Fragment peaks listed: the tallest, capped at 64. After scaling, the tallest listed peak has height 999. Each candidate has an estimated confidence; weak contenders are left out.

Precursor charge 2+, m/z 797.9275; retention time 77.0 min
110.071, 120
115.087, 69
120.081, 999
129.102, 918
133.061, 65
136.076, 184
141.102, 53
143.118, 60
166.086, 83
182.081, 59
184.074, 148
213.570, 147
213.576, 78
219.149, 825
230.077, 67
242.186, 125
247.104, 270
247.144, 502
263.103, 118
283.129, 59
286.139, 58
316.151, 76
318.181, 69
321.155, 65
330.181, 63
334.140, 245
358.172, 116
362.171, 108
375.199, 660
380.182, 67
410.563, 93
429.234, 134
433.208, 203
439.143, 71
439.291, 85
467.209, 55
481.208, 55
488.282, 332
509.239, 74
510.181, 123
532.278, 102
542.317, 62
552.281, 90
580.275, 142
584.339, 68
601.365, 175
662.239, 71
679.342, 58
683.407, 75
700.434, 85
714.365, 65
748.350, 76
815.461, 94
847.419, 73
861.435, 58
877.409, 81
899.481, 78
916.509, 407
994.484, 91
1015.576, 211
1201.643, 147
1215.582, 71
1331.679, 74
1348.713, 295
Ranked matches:
#1 FVFDAVTDVIIKNN: very strong
Chemical formula: C74H115N17O22
Calculated mass: 1593.8403 Da
Precursor error: +0.1 ppm
Bonds covered: 12 of 13
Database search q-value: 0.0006
Neutral mass: 1593.840 Da
Peaks accounted for: 133.06 = y(1) | 247.10 = y(2) | 375.20 = y(3) | 488.28 = y(4) | 601.37 = y(5) | 700.43 = y(6) | 815.46 = y(7) | 916.51 = y(8) | 1015.58 = y(9) | 1201.64 = y(11) | 1348.71 = y(12) | 247.14 = b(2) | 509.24 = b(4) | 580.28 = b(5) | 679.34 = b(6) | 994.48 = b(9) | 230.08 = y(2)-NH3 | 358.17 = y(3)-NH3 | 584.34 = y(5)-NH3 | 683.41 = y(6)-NH3 | 899.48 = y(8)-NH3 | 1331.68 = y(12)-NH3 | 877.41 = b(8)-H2O | 219.15 = a(2) | 552.28 = a(5) | 242.19 = internal-IK | 263.10 = internal-FD | 286.14 = internal-DAV | 316.15 = internal-VTD | 334.14 = internal-FDA | 362.17 = internal-VFD | 429.23 = internal-TDVI | 433.21 = internal-VFDA | 120.08 = immonium F

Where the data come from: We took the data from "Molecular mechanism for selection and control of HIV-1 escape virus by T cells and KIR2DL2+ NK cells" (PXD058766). The study covers Homo sapiens and Human immunodeficiency virus 1. The study examines how HLA-C*12:02-restricted CD8+ T cells select an HIV-1 Pol escape mutant (PolV472A) and how KIR2DL2+ NK cells recognise cells infected with it. HLA class I immunopeptidomes were profiled from CD4.221-C*12:02 cells infected with wild-type NL4-3 or the PolV472A mutant virus, each sample split into odd and even HPLC fraction pools. Experimental condition: strain: CD4.221-C*12:02; material: B lymphoblastoid cells; treatment: HIV-1 NL4-3 PolV472A infection; genotype: virus Pol V472A mutant; time: 3 days post infection; extract: HLA class I peptides (W6/32 immunoprecipitation); fraction: even fraction pool. The peptides were measured without protease digestion. Instrument of acquisition: Q Exactive HF.